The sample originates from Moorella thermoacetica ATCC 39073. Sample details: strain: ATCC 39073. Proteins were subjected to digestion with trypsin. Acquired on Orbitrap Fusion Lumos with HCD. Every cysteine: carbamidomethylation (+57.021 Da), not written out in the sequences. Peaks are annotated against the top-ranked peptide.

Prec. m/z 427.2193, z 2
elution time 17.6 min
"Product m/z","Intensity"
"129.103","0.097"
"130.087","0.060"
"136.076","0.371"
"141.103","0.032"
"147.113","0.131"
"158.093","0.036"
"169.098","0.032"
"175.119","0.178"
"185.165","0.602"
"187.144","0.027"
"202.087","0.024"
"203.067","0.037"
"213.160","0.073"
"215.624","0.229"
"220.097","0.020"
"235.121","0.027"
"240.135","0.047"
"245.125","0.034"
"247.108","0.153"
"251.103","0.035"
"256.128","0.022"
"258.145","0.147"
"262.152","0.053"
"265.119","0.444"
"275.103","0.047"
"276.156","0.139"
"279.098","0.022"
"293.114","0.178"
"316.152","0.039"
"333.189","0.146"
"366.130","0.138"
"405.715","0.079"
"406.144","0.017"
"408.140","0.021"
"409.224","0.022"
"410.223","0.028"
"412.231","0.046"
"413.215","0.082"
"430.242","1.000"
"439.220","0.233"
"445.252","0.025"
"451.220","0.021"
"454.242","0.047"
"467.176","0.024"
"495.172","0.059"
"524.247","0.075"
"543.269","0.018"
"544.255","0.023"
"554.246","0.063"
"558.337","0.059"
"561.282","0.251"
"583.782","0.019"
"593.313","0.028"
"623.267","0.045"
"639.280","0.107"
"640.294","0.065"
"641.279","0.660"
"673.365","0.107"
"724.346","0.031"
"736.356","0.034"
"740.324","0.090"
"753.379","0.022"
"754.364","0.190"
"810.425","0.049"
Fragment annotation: y1+ +K = 147.113 | y2+ +E = 276.156 | y3+ +Y = 439.220 | y4+ +D = 554.246 | y5+ +S = 641.279 | y6+ +I = 754.364 | b2+ +VI = 213.160 | y1-H2O+ = 129.103 | y1-NH3+ = 130.087 | y2-H2O+ = 258.145 | y5-H2O+ = 623.267 | y6-H2O+ = 736.356 | a2+ = 185.165 | internal ISD = 316.152 | internal SDY = 366.130 | internal DYE = 408.140 | internal SDYE = 495.172 | Imm-Y = 136.076
Top hit: VISDYEK [very strong, 99%]
Elemental formula: C38H60N8O14 | Calculated mass: 852.4229 Da | Precursor error: +1.3 ppm | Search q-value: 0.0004 | Precursor neutral mass: 852.424 Da | Order not shown by the fragments: none
Further peaks fit a co-eluting peptide: EYMPASR (2+), giving y1+ = 175.119 | y2+ = 262.152 | b2+ = 293.114 | y3+ = 333.189 | y4+ = 430.242 | y5+ = 561.282 | y6+ = 724.346